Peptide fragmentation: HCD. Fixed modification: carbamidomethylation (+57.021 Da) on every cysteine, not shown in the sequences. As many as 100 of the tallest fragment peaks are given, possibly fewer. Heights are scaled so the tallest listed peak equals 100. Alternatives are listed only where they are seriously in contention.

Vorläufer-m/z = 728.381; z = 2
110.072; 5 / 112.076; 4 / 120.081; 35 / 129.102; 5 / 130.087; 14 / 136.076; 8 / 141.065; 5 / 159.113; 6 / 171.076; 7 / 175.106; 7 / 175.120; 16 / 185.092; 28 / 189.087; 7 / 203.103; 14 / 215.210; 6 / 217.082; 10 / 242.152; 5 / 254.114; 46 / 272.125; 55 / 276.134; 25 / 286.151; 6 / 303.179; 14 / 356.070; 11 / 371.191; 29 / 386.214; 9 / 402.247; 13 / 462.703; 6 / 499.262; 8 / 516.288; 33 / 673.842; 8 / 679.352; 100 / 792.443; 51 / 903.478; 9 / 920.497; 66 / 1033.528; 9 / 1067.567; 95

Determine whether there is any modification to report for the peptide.
No.

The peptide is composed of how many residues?
The peptide has 12 residues.

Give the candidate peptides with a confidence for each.
TTSVFQIYNVQR
Confidence: confident, 99%

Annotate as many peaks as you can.
  679.352 y5
  1067.567 y8
  920.497 y7
  272.125 b3-H2O
  792.443 y6
  120.081 imm F
  516.288 y4
  371.191 b4-H2O
  185.092 b2-H2O
  276.134 internal-FQ
  175.120 y1
  203.103 b2
  303.179 y2
  402.247 y3
  903.478 y7-NH3
  499.262 y4-NH3
  136.076 imm Y
  175.106 a2
  189.087 internal-TS
  171.076 internal-TS-H2O
  286.151 y2-NH3
  242.152 internal-QI

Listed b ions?
b2.

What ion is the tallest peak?
The peak at m/z 679.352 comes from y5, that is, the last 5 residues (YNVQR), charge 1+.

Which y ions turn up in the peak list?
y1, y2, y3, y4, y5, y6, y7 and y8.